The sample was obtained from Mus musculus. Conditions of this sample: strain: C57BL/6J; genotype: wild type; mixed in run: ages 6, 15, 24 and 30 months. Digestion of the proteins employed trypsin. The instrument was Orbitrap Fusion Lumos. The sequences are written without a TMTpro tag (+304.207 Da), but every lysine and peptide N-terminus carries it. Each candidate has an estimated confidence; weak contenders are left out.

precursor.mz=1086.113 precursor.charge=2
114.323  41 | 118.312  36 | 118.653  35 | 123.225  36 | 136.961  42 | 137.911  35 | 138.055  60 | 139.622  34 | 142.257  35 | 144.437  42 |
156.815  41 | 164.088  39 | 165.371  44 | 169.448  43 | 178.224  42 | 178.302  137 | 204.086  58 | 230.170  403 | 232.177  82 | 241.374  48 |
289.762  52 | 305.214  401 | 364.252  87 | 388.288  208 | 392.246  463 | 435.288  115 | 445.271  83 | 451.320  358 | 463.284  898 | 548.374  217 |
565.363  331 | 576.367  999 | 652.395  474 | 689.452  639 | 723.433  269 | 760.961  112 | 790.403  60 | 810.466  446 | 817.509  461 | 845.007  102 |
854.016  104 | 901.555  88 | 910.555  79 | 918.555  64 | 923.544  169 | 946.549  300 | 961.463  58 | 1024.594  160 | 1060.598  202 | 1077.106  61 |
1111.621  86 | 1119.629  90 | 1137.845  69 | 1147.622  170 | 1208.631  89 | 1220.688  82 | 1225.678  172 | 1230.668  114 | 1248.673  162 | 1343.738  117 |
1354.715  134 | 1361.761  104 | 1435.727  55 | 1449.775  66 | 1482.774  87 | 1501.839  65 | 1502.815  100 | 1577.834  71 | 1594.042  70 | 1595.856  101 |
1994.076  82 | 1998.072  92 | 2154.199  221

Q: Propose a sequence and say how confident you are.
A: SAILQENSTLSASNK
How sure: 99%

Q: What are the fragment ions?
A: 576.367 b_3, 463.284 b_2, 689.452 b_4, 652.395 y_3, 392.246 b_1, 817.509 b_5, 810.466 y_5, 305.214 whole tag, 451.320 y_1, 565.363 y_2, 946.549 b_6, 723.433 y_4, 548.374 a_3, 1060.598 b_7, 1225.678 y_9, 1147.622 b_8, 923.544 y_6, 1248.673 b_9, 1024.594 y_7, 1354.715 y_10, 1343.738 b_10-H2O, 435.288 a_2, 1230.668 b_9-H2O, 1361.761 b_10, 1595.856 y_12, 1119.629 a_8, 1482.774 y_11, 364.252 a_1, 1111.621 y_8, 445.271 b_2-H2O, 1220.688 a_9, 1577.834 y_12-H2O, 918.555 a_6, 1077.106 p-H2O++